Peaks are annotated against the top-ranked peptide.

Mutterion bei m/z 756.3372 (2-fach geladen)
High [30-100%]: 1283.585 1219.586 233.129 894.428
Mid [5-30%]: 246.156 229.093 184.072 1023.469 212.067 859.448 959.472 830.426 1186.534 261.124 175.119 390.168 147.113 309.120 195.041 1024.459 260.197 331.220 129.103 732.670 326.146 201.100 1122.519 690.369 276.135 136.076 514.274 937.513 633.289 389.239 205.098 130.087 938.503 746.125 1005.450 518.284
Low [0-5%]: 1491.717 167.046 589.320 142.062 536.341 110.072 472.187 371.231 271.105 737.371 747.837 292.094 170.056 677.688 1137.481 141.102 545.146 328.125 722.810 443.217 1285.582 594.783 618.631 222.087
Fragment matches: y11 at 1283.585 | y11-CH4SO at 1219.586 | internal PY-CO at 233.129 | y8 at 894.428 | b2 at 229.093 | y9 at 1023.469 | b2-NH3 at 212.067 | y9-CH4SO at 959.472 | y8-CH4SO at 830.426 | y10 at 1186.534 | internal PY at 261.124 | internal PYE at 390.168 | y1 at 147.113 | b3-NH3 at 309.120 | y2 at 260.197 | y1-H2O at 129.103 | b3 at 326.146 | a2 at 201.100 | y6 at 690.369 | Y immonium at 136.076 | y11-H2O++ at 633.289 | y3 at 389.239 | y1-NH3 at 130.087 | y9-H2O at 1005.450 | y4 at 518.284 | y5 at 589.320 | b4-NH3 at 472.187 | y3-H2O at 371.231 | internal AEEI at 443.217
Top candidate: NNPYEGM[Oxidation]TAEEIK (confidence 99%)
Elemental formula: C63H98N16O25S | Calculated monoisotopic mass: 1510.6610 Da | Mass error: -0.7 ppm | Share of listed intensity explained: 67% | Bonds covered: 10 of 12 | Source protein: STI1 domain-containing protein (Tb06.4F7.320, Q585Z8) | Residues: 130-142 | Neutral mass: 1510.660 Da

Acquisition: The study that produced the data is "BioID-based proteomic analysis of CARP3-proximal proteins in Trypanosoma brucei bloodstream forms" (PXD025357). The sample comes from Trypanosoma brucei. BioID streptavidin enrichment; short SDS-PAGE single band, reduction, alkylation, in-gel trypsin digest; nanoLC C18 108 min gradient on Q Exactive, positive mode, top-12 data-dependent HCD. Experimental condition: material: cells; time: bloodstream form. Peptides were produced with trypsin as the protease. Spectrometer: Q Exactive. Note that fragments of known charge are reported as if singly charged.